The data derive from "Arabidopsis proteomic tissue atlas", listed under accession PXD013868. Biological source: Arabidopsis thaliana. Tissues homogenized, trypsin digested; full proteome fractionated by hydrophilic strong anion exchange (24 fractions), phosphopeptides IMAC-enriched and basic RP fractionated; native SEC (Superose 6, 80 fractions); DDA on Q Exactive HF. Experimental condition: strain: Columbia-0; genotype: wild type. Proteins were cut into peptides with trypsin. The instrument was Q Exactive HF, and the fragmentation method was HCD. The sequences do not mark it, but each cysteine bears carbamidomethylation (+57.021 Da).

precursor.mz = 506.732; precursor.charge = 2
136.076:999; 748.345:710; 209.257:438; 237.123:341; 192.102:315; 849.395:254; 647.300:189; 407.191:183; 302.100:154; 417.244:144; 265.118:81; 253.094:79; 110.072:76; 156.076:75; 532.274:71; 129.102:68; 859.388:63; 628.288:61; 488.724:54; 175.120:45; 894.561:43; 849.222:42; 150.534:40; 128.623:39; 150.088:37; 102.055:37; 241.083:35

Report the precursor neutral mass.
It comes to 1011.449 Da, via (m/z − 1.00728) × 2.

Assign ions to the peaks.
ion	m/z
y(1) +R	175.120
y(3) +IE	417.244
y(4) +D	532.274
y(5) +D	647.300
y(6) +T	748.345
y(7) +T	849.395
b(2) +YT	265.118
a(2)	237.123
immonium E	102.055
immonium Y	136.076

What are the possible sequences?
YTTDDIER
Estimated confidence: 99%
Competing matches: none

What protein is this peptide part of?
Exocyst subunit Exo70 family protein (EXO70E1, Q9LIA2), residues 632 to 639 (not unique: other genes encoding it, 3).